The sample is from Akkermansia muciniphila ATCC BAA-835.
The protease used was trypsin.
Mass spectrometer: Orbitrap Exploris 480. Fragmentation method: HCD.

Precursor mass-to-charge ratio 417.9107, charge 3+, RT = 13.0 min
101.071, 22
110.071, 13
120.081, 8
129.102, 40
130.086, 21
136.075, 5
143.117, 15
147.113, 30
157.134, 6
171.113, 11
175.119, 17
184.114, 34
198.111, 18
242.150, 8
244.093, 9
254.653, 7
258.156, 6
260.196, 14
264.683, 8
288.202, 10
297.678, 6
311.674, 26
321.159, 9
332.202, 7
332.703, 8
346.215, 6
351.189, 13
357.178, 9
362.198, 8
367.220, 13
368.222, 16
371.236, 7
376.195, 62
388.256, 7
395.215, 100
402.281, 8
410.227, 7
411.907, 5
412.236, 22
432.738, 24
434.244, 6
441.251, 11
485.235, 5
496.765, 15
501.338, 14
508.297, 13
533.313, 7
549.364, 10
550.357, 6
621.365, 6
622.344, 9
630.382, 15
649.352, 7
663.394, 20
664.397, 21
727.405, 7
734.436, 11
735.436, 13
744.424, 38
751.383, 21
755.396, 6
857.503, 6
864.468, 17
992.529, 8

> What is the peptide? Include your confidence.
RTHLNELQLK
P(correct): 0.99

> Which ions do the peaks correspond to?
- y1+, 147.113
- y2+, 260.196
- y3+, 388.256
- y4+, 501.338
- y5+, 630.382
- y6+, 744.424
- y7+, 857.503
- b2+, 258.156
- b3+, 395.215
- b3++, 198.111
- b4+, 508.297
- b4++, 254.653
- b5+, 622.344
- b5++, 311.674
- b6+, 751.383
- b6++, 376.195
- b7+, 864.468
- b7++, 432.738
- b8+, 992.529
- b8++, 496.765
- y1-H2O+, 129.102
- y1-NH3+, 130.086
- a3+, 367.220
- parent-H2O+++, 411.907
- parent-NH3+++, 412.236
- internal LQ, 242.150
- internal NE, 244.093
- internal LNE, 357.178
- internal NELQ, 485.235
- imm(Q), 101.071
- imm(H), 110.071

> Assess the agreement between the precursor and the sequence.
Theoretical m/z = 417.9104, thus error = +0.6 ppm.

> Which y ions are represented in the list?
y1, y2, y3, y4, y5, y6 and y7.

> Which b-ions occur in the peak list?
b2, b3, b4, b5, b6, b7 and b8.

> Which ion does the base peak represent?
That's b3+ at m/z 395.215, in other words the first 3 residues (RTH), charge 1+.